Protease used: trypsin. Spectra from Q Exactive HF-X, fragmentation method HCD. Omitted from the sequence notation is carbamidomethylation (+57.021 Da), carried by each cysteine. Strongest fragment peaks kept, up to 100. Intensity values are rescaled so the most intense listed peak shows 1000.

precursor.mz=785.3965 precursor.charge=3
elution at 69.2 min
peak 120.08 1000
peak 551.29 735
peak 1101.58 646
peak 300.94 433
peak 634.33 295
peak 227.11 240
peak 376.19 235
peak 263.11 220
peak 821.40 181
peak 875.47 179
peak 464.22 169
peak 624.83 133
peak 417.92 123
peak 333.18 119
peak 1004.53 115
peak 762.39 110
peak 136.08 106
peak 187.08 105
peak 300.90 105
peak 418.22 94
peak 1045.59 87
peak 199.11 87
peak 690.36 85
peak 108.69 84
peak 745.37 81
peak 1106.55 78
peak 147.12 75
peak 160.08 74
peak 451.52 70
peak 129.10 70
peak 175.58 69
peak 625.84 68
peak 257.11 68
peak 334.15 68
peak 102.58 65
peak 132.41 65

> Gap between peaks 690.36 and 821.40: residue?
The match is methionine (M): gap 131.04, residue mass 131.04.

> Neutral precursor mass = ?
Computed: 2353.168 Da. Method: (m/z − 1.00728) × 3.

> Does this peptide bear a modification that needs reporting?
No reportable modification.

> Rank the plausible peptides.
FDLVTNMVGEFPELQGIMGEK [99%]

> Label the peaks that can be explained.
147.12 (y1 +K), 333.18 (y3 +GE), 464.22 (y4 +M), 634.33 (y6 +GI), 762.39 (y7 +Q), 1101.58 (y10 +PEL), 551.29 (y10(2+)), 624.83 (y11(2+) +F), 263.11 (b2 +FD), 376.19 (b3 +L), 690.36 (b6 +VTN), 821.40 (b7 +M), 129.10 (y1-H2O), 745.37 (y7-NH3), 187.08 (int(GE)), 199.11 (int(PE-CO)), 227.11 (int(PE)), 334.15 (int(GEF)), 120.08 (imm. F)

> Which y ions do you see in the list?
y1, y3, y4, y6, y7, y10 and y11.

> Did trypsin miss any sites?
None.

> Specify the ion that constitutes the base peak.
The ion observed at m/z 120.08 is imm. F. It represents the immonium ion of phenylalanine.